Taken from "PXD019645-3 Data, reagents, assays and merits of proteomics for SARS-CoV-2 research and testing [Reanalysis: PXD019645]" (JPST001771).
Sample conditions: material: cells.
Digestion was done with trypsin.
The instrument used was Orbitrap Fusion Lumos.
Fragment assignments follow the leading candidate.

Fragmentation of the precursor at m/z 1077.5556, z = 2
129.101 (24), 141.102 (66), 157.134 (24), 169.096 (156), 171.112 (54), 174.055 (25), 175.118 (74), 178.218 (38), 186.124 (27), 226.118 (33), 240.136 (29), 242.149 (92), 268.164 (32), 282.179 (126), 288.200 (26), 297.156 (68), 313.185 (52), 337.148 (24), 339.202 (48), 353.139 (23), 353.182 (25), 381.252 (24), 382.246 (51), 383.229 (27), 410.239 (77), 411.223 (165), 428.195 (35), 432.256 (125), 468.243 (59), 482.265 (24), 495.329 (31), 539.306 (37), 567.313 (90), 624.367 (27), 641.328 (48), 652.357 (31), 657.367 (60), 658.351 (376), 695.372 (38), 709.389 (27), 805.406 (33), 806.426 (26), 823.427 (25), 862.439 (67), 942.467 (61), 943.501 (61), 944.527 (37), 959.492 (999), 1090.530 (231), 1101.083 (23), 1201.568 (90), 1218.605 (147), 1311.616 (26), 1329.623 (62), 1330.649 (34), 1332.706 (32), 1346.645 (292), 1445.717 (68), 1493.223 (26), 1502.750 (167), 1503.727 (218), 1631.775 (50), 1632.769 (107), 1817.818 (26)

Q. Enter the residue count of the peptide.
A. 21 residues.

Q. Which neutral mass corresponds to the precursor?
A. It comes to 2153.097 Da, via (m/z − 1.00728) × 2.

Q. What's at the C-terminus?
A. Arginine [R].

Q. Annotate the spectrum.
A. 175.12 [y1] | 288.20 [y2] | 432.26 [y4] | 658.35 [y6] | 862.44 [y8] | 959.49 [y9] | 1090.53 [y10] | 1218.61 [y11] | 1346.65 [y12] | 1445.72 [y13] | 1502.75 [y14] | 1631.78 [y15] | 171.11 [b2] | 242.15 [b3] | 339.20 [b4] | 410.24 [b5] | 652.36 [b7] | 709.39 [b8] | 641.33 [y6-NH3] | 942.47 [y9-NH3] | 1201.57 [y11-NH3] | 1329.62 [y12-NH3] | 382.25 [a5] | 624.37 [a7] | 141.10 [int. AP-CO] | 169.10 [int. AP] | 226.12 [int. GAP] | 240.14 [int. APA] | 282.18 [int. PAL] | 297.16 [int. GAPA] | 411.22 [int. PALE] | 468.24 [int. PALEG] | 567.31 [int. PALEGV]

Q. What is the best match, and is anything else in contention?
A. LGAPALEGVQQMPGFPEGSLR, probability 99%

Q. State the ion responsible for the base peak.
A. The peak at m/z 959.492 is y9: the last 9 residues (PGFPEGSLR), charge 1+.

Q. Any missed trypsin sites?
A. None.

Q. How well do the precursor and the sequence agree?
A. We calculate m/z 1077.5542, so the error is +1.3 ppm.

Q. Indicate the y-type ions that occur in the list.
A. y1, y2, y4, y6, y8, y9, y10, y11, y12, y13, y14 and y15.